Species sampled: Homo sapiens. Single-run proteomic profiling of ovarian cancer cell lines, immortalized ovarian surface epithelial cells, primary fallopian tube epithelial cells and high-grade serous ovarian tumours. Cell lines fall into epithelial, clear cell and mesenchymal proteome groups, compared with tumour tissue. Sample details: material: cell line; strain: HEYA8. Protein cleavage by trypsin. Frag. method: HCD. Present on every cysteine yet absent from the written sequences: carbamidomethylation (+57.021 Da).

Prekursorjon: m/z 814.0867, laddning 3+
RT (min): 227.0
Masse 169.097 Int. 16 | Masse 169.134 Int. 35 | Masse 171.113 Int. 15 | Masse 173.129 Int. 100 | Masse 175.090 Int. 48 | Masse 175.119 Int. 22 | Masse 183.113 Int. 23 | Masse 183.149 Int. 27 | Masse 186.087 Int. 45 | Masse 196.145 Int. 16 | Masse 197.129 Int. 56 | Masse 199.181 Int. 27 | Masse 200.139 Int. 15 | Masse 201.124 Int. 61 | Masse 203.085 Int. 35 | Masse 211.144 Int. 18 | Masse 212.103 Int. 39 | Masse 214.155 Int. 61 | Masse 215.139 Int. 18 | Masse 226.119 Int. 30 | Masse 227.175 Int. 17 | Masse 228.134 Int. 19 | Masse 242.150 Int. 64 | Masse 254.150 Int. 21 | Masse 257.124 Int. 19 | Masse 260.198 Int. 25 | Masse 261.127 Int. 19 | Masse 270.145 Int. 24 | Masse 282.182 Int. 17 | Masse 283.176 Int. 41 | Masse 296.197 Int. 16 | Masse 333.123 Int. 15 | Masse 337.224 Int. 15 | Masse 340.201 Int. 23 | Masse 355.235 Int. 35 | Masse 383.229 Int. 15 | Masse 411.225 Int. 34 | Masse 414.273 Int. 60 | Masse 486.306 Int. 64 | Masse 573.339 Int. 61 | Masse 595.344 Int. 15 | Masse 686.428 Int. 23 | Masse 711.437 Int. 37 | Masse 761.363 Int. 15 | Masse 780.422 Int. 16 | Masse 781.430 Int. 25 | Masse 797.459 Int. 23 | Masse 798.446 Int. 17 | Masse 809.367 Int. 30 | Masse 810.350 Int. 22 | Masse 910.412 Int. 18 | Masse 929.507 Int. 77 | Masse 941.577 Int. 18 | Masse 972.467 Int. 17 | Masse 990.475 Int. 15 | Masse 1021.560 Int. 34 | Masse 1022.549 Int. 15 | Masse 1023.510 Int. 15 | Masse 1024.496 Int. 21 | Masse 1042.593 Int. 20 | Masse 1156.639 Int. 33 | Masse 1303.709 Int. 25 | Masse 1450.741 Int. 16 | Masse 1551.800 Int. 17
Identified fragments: a2 175.090, b2 203.085, AGQ internal 257.124, GQM(ox) internal 333.123, PNK internal 340.201, LLQ internal 355.235, y4 486.306, y5 573.339, y6 686.428, b7 761.363, y7-NH3 797.459, y8 929.507, b9-H2O 972.467, b9 990.475, y9 1042.593, y10 1156.639, y11 1303.709, y13 1551.800
First choice: MAGQM(ox)LLQTFFNIDQISPNKK 98%
Modifications: oxidation on M5 | Elemental formula: C108H174N28O32S2 | Backbone bonds with an ion: 11 of 20 | Organism: Homo sapiens | Precursor neutral mass: 2439.238 Da